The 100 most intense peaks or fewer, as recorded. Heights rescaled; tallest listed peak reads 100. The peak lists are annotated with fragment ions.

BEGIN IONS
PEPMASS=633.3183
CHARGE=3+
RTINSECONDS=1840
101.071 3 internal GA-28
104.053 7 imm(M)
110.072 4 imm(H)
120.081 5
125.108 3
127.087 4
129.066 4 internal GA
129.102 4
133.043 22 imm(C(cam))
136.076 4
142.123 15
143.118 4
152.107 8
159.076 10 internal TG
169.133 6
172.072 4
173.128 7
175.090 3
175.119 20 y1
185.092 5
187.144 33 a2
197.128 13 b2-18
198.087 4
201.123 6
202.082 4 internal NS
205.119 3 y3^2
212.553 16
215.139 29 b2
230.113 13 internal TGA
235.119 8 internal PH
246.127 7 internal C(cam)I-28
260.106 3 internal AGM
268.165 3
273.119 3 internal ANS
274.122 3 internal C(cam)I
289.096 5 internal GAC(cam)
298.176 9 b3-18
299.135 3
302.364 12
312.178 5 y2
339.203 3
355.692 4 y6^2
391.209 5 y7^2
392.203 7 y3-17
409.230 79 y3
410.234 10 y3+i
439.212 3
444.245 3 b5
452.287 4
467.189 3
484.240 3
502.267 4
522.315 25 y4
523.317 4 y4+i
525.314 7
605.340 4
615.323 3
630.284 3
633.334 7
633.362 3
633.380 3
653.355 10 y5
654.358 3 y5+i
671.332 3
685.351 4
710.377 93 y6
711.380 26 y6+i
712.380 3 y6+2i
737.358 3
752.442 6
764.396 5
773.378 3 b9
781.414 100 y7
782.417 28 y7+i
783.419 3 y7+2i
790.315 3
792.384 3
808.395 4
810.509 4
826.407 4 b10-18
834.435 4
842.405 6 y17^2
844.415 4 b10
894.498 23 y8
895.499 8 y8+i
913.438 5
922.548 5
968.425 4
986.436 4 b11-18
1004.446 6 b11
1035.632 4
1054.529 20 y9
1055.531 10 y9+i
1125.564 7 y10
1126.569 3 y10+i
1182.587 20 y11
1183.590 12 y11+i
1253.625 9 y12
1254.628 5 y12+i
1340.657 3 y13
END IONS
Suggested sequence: LTTGANSAGAC(cam)IAGMLPHR
Match probability: 99%
Modifications: carbamidomethylation on C11
Formula: C78H132N26O25S2
Calculated mass: 1896.9298 Da
Mass error: +1.7 ppm
Share of listed intensity explained: 77%
Bond coverage: 15 of 18
Residues the ladder does not order: L1-T2, T3-A5

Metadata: Sample source (organism): Legionella pneumophila. The sample was digested using trypsin. The measurements used Q Exactive as the mass spectrometer and HCD for fragmentation.